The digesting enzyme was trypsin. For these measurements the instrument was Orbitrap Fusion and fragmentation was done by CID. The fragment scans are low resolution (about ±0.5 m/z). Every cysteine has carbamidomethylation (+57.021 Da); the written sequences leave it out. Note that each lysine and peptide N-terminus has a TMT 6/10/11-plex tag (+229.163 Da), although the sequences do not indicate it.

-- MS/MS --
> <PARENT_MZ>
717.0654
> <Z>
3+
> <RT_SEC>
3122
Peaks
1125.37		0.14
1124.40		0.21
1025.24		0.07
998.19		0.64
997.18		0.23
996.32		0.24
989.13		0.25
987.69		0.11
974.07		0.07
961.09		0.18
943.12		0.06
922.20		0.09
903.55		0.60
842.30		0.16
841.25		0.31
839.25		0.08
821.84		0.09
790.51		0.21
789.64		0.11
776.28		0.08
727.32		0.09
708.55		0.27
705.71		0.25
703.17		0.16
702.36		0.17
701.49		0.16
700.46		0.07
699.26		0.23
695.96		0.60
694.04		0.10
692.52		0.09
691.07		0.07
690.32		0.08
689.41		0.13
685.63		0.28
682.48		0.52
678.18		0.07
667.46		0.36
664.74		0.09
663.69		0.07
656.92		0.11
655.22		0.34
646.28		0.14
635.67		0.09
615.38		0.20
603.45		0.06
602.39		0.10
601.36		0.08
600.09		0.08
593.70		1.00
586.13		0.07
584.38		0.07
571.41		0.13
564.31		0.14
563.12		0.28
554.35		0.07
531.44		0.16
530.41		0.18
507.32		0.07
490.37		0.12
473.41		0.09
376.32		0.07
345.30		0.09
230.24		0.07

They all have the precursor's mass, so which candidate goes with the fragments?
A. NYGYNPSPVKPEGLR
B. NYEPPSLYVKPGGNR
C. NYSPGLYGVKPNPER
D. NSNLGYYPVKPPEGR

A, peptide NYGYNPSPVKPEGLR. Count of matched b and y ions: 14 for A, 5 for B, 8 for C and 3 for D.

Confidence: confident, 99%
Peak assignments:
345.30 y3
507.32 b2
563.12 y8++
571.41 y5
655.22 y10++
727.32 b4
821.84 y13++
841.25 b5
842.30 b5 isotope
903.55 y14++